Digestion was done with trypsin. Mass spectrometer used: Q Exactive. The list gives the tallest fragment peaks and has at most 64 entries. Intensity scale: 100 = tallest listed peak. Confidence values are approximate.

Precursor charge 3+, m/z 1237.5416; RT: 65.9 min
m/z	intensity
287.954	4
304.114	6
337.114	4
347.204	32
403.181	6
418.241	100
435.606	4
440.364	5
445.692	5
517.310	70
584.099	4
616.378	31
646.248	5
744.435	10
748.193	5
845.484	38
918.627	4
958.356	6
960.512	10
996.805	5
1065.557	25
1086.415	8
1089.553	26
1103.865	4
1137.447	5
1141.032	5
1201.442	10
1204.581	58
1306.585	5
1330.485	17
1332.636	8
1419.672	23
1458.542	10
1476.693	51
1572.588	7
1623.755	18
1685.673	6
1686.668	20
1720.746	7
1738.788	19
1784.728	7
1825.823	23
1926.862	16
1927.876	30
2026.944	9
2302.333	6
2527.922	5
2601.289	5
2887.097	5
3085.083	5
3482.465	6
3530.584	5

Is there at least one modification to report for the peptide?
Yes, report oxidation on M1.

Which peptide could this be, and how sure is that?
M(ox)TDLDHNDQDEQNIVTSDFGSQDEDTQVVATAR (confidence 99%)

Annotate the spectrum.
304.11 internal-TSD, 347.20 y3, 403.18 internal-VTSD, 418.24 y4, 517.31 y5, 616.38 y6, 744.44 y7, 845.48 y8, 958.36 b8, 960.51 y9, 1086.42 b9, 1089.55 y10, 1137.45 b10-CH4SO, 1201.44 b10, 1204.58 y11, 1330.49 b11, 1332.64 y12, 1419.67 y13, 1458.54 b12, 1476.69 y14, 1572.59 b13, 1623.76 y15, 1685.67 b14, 1720.75 b15-CH4SO, 1738.79 y16, 1784.73 b15, 1825.82 y17, 1926.86 y18, 1927.88 y18 iso1

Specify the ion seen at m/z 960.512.
What appears at m/z 960.512 is y9, namely the last 9 residues (DTQVVATAR), charge 1+.

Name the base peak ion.
Peak at m/z 418.241, assigned y4: the last 4 residues (ATAR), charge 1+.

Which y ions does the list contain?
y3, y4, y5, y6, y7, y8, y9, y10, y11, y12, y13, y14, y15, y16, y17 and y18.

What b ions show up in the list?
b8, b9, b10, b11, b12, b13, b14 and b15.